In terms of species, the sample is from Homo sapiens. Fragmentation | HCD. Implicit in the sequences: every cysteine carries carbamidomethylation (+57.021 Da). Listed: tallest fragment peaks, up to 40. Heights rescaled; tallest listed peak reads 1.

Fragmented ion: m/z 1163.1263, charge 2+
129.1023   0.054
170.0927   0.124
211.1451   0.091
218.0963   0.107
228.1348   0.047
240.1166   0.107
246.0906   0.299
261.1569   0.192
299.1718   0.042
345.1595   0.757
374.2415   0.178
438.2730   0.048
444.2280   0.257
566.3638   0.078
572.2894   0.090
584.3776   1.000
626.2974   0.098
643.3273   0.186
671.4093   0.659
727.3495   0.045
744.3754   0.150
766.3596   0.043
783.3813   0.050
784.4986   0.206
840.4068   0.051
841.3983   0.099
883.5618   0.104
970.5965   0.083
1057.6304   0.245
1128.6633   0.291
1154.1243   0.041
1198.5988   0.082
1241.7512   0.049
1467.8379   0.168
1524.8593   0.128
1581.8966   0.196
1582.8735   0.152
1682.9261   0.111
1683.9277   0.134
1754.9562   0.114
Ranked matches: {"NMVVQATGGPELASSVLSPLLNK": 0.99}
Chemical formula: C101H173N27O33S | Theoretical neutral mass: 2324.2410 Da | Bond coverage: 18 of 22 | Protein: Epidermal growth factor receptor kinase substrate 8 (EPS8, Q12929) | Location: 366-388 | Organism: Homo sapiens | Measured neutral mass: 2324.238 Da | Residues the ladder does not order: N1-M2, P10-E11, P19-L20, N22-K23
Peak identities: 129.1023 -> y1-H2O | 211.1451 -> internal-PL | 218.0963 -> a2 | 228.1348 -> internal-VQ | 246.0906 -> b2 | 261.1569 -> y2 | 299.1718 -> internal-VQA | 345.1595 -> b3 | 374.2415 -> y3 | 438.2730 -> internal-PLLN | 444.2280 -> b4 | 572.2894 -> b5 | 584.3776 -> y5 | 626.2974 -> b6-NH3 | 643.3273 -> b6 | 671.4093 -> y6 | 727.3495 -> b7-NH3 | 744.3754 -> b7 | 783.3813 -> b8-H2O | 784.4986 -> y7 | 840.4068 -> b9-H2O | 841.3983 -> b9-NH3 | 883.5618 -> y8 | 970.5965 -> y9 | 1057.6304 -> y10 | 1128.6633 -> y11 | 1154.1243 -> prec-H2O 2+ | 1241.7512 -> y12 | 1467.8379 -> y14 | 1524.8593 -> y15 | 1581.8966 -> y16 | 1682.9261 -> y17 | 1683.9277 -> y17 isotope